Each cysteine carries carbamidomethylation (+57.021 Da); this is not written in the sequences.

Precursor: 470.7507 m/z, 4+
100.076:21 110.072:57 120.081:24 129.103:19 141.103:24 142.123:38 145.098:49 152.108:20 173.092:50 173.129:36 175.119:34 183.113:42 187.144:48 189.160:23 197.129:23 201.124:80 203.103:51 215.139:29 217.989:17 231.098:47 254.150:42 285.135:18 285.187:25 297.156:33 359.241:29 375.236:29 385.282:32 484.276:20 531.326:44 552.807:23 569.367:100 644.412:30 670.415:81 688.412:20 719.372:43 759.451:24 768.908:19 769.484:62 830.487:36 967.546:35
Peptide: LTEVADFHHAASK(gg)ALR (confidence 99%)
Calculated mass: 1878.9700 Da; Share of listed intensity explained: 31%; Backbone bonds with an ion: 10 of 15; Protein match: Ectopic P granules protein 5 homolog (EPG5, Q9HCE0); Location: 1356-1371
Peak annotations: {"110.072": "immonium H", "120.081": "immonium F", "175.119": "y1", "187.144": "a2", "197.129": "b2-H2O", "215.139": "b2", "359.241": "y3", "484.276": "y8^2", "552.807": "y9^2", "688.412": "y5", "719.372": "y12^2", "759.451": "y6", "768.908": "y13^2", "830.487": "y7", "967.546": "y8"}

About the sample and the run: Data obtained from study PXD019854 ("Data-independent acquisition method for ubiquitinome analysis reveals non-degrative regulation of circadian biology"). The sample was obtained from Homo sapiens. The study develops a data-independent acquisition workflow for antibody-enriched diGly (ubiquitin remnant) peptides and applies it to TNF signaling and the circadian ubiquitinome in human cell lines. Sample conditions: strain: U2OS; material: cells; treatment: MG132 (proteasome inhibitor); dose: 10 µM; time: 4 h; medium: DMEM with 10% fetal bovine serum; extract: diGly (K-ε-GG) antibody enrichment; fraction: pool P1. The proteins had been digested by trypsin. Instrument: Q Exactive; fragmentation: HCD.